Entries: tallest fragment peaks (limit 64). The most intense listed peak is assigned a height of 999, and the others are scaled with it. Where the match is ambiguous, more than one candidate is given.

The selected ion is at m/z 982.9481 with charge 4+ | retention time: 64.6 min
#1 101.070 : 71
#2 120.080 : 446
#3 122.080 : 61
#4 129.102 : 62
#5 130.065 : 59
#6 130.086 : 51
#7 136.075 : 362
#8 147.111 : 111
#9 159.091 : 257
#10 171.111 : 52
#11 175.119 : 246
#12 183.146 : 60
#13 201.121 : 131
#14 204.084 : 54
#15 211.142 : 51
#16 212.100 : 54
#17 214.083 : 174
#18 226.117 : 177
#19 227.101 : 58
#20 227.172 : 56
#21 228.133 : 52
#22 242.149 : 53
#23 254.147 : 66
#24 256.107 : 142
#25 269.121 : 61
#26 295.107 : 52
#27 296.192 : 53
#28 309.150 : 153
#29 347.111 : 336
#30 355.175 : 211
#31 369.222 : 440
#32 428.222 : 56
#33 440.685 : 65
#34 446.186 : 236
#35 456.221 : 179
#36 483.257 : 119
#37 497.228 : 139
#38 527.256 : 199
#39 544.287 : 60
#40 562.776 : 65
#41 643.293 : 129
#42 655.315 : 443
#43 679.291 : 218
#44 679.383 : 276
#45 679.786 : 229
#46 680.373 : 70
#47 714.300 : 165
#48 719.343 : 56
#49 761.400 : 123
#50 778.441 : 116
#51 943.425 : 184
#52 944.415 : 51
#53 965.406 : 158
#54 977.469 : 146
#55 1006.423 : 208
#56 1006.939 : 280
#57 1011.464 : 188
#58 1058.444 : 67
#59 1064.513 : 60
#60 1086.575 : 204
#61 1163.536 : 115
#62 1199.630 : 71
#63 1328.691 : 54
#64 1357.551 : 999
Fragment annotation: 101.070 imm(Q), 120.080 imm(F), 159.091 imm(W), 175.119 y_1, 201.121 SI internal, 212.100 NP internal, 226.117 QP internal, 227.172 IL internal, 254.147 VPG internal, 269.121 PGN internal, 347.111 b_2, 369.222 y_3, 446.186 b_3, 456.221 PPNF internal, 527.256 PPNFA internal, 643.293 y_5, 655.315 PPNFAQ internal, 679.291 y_12(2+), 679.786 y_12(2+) 13C, 714.300 b_6, 943.425 y_8, 1006.423 y_18(2+), 1011.464 b_9, 1058.444 y_9, 1357.551 y_12
Rank 1: WC[+57.0215]VPGNPSILVTATNFC[+57.0215]PPNFAQPSDDGGWC[+57.0215]NPPR
Posterior probability: 90%
Theoretical neutral mass: 3927.7556 Da; Intensity explained: 58%

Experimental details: The sample was prepared from Arabidopsis thaliana. Sample details: strain: Col-0; material: seedling nuclei; time: 15-day-old seedlings; medium: MS medium with 1% sucrose; extract: nuclear protein extract. Protein cleavage by trypsin. Instrument: Q Exactive Plus.